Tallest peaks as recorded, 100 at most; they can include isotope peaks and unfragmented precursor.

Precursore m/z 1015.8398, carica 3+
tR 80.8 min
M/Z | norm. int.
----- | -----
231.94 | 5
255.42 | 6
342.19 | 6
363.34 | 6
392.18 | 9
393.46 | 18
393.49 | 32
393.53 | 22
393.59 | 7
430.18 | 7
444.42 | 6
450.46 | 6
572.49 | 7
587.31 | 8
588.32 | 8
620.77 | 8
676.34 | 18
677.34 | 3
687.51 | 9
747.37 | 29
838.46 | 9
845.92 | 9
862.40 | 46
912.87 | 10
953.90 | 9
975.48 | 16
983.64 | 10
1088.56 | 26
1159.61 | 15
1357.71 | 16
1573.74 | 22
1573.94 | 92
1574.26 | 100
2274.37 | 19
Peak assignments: 676.34: y6, 747.37: y7, 862.40: y8, 975.48: y9, 1088.56: y10, 1159.61: y11, 1357.71: y13, 677.34: y6 13C
Interpretation: INGASEESLIFLNDANPTALLDASANTQR (highly likely)
Mods: none
Chemical formula: C129H209N37O48
Monoisotopic mass: 3044.5051 Da
Error: -2.5 ppm
Bonds covered: 7 of 28
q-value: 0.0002
Measured neutral mass: 3044.498 Da
Residues whose order the peaks leave open: I1-N16, P17-T18, S24-R29

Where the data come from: Source organism: Schistosoma mansoni. The proteins had been digested by trypsin. The mass spectrometer used for acquisition was Q Exactive HF.